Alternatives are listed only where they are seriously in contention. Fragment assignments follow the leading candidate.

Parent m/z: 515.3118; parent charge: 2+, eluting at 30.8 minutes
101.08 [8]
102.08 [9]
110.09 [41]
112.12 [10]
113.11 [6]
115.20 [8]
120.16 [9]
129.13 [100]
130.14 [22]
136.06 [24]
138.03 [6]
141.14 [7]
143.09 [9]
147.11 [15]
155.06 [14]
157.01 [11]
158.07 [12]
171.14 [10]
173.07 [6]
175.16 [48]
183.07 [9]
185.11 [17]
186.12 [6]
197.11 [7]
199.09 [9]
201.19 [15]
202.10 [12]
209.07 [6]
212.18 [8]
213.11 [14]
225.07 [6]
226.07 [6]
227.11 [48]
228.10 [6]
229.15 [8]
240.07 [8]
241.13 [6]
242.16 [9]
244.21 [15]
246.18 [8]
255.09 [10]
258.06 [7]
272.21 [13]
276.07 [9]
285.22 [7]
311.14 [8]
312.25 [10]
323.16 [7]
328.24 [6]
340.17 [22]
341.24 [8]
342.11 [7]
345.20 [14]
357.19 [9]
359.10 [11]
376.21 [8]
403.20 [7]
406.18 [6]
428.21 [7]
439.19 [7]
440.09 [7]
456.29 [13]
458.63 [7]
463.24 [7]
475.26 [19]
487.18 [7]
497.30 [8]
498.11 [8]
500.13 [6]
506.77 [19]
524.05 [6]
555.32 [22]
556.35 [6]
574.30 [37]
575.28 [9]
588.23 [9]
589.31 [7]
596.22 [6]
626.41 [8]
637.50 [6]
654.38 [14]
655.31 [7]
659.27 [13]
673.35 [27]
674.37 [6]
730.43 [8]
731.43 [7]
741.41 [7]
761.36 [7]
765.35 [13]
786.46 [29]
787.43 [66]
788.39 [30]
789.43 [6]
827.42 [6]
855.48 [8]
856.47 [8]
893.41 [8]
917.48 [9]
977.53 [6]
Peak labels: 175.16 [y1 +R], 376.21 [y3 +SN], 475.26 [y4 +V], 574.30 [y5 +V], 673.35 [y6 +V], 786.46 [y7 +L], 244.21 [b2 +SR], 357.19 [b3 +L], 456.29 [b4 +V], 555.32 [b5 +V], 654.38 [b6 +V], 741.41 [b7 +S], 855.48 [b8 +N], 157.01 [y1-H2O], 158.07 [y1-NH3], 359.10 [y3-NH3], 227.11 [b2-NH3], 340.17 [b3-NH3], 439.19 [b4-NH3], 626.41 [a6], 575.28 [y5 iso1], 674.37 [y6 iso1]
Sequence: SRLVVVSNR, 0.99
Mods: none | Calculated monoisotopic mass: 1028.6091 Da | Intensity explained: 30% | Cleavages seen: 7 of 8 | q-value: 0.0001 | Protein: Trehalose-6-phosphate synthase (otsA, Q8XCE7) | Residues: 2-10 | Neutral mass: 1028.609 Da | Residues whose order the peaks leave open: S1-R2

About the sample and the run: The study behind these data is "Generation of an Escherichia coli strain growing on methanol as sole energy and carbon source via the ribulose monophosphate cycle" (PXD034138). Sample species: Escherichia coli. Conditions of this sample: material: cells. Proteolysis: trypsin. Acquisition instrument: Orbitrap Fusion Lumos. Low-resolution MS/MS; allow 0.5 m/z on fragment masses.